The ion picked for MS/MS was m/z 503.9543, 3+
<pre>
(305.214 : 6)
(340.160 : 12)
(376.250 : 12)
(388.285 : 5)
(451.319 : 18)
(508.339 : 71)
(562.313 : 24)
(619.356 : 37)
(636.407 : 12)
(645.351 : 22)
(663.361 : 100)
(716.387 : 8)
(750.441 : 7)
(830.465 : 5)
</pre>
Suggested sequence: [TMTpro]-AEGTPNQGK[TMTpro]
Posterior probability: 99%
Precursor mass error: -2.2 ppm | Explained intensity: 82% | Precursor neutral mass: 1508.841 Da
Peak assignments:
m/z 305.214: whole tag
m/z 340.160: internal PNQ
m/z 376.250: b1
m/z 451.319: y1
m/z 508.339: y2
m/z 562.313: b3
m/z 645.351: b4-H2O
m/z 663.361: b4
m/z 750.441: y4
m/z 830.465: y5-NH3

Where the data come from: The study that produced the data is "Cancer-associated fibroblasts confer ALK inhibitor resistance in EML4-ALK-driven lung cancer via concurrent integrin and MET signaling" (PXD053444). Derived from Homo sapiens. Recorded for this sample: run type: fraction series; extract: whole proteome (no phospho-enrichment); tmt channels: vehicle (DMSO) or ALK inhibitor (AL1), monoculture or coculture with fibroblasts, 4 replicates each; fraction: 11. The proteins were cleaved with trypsin. MS used: Q Exactive.